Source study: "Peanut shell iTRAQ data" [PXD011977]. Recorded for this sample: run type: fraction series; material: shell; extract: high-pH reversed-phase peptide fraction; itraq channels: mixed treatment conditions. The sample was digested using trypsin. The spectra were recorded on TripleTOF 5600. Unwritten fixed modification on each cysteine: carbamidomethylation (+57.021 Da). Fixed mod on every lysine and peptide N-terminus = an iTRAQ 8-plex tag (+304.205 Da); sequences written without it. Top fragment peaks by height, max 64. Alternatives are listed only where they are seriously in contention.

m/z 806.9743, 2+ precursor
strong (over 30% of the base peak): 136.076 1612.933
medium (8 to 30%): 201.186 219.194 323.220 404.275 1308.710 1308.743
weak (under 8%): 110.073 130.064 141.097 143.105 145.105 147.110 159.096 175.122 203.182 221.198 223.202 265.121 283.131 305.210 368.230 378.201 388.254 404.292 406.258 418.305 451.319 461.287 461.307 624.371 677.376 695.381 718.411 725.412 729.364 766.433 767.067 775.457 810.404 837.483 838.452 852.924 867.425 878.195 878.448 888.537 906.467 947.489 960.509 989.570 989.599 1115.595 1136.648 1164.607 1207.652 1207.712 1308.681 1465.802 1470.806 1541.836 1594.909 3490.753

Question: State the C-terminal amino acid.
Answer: The residue is arginine (R).

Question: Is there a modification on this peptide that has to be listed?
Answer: No reportable modification.

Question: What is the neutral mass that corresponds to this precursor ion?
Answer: The neutral mass is 1611.934 Da, from (m/z − 1.00728) × 2.

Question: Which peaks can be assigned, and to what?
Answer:
| m/z | ion |
|---|---|
| 136.076 | imm. Y |
| 175.122 | y1 |
| 305.210 | cleaved tag |
| 368.230 | y3-NH3 |
| 406.258 | b1 |
| 624.371 | b3 |
| 718.411 | y6 |
| 725.412 | b4 |
| 775.457 | y7 |
| 888.537 | y8 |
| 989.570 | y9 |
| 1115.595 | b8 |
| 1136.648 | y10 |
| 1612.933 | precursor |

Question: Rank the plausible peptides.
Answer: TAFTIGYGLPLR - 99%

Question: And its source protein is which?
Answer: Dolichyl-diphosphooligosaccharide--protein glycosyltransferase subunit 1 (Ahy_A07g034914, A0A445CDB6), residues 341 to 352; number of other genes with the same peptide: 1.

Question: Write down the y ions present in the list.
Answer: y1, y6, y7, y8, y9 and y10.